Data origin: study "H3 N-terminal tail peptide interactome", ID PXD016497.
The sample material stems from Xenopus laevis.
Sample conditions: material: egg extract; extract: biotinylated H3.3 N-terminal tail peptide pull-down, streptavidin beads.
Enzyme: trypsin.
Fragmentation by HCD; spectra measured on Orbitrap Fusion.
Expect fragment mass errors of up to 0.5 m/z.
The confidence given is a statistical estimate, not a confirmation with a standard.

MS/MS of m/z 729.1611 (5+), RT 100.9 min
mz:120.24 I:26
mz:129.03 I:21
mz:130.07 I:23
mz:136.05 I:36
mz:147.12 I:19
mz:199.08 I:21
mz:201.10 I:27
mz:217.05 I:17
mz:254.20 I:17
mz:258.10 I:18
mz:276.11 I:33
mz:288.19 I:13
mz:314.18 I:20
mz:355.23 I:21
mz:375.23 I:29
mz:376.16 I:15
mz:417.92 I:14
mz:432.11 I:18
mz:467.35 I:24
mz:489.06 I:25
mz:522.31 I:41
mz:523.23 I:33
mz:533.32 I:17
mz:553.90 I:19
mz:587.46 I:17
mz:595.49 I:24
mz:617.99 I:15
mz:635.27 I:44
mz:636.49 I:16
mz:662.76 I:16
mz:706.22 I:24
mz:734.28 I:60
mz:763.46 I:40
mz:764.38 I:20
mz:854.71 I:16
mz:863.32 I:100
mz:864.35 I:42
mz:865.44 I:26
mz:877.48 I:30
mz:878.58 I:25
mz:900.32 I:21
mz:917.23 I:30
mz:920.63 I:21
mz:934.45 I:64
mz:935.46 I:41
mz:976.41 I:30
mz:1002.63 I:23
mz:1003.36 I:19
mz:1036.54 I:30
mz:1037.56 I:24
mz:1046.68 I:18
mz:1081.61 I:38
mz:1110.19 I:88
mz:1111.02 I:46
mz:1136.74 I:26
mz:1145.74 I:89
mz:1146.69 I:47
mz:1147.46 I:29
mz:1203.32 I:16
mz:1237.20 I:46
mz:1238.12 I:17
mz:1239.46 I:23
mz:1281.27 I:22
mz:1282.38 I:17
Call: VVRSYEELEENYTRAYSEALSAFGNGALFVEK - 99%
Molecular formula: C163H245N41O54
Monoisotopic mass: 3640.7686 Da
Mass error: +0.2 ppm
Intensity explained: 62%
Cleavages seen: 19 of 31
Observed mass: 3640.769 Da
Order taken from the database: S4-E6, N11-A15, Y16-E18, S21-A22, G26-A27
Assignments:
y1-H2O: 129.03
y1-NH3: 130.07
immonium Y: 136.05
y1: 147.12
b2: 199.08
y2-H2O: 258.10
y2: 276.11
b3: 355.23
y3: 375.23
b7^2: 432.11
b8^2: 489.06
y4: 522.31
b10^2: 617.99
y5: 635.27
b6: 734.28
y7: 763.46
y7 13C: 764.38
b22^3: 854.71
b7: 863.32
b7 13C: 864.35
y8: 877.48
b15^2: 920.63
y9: 934.45
y9 13C: 935.46
b8: 976.41
b27^3: 1003.36
b17-H2O^2: 1036.54
y10: 1081.61
b18^2: 1110.19
b19-H2O^2: 1136.74
b19^2: 1145.74
y12: 1239.46
b22^2: 1281.27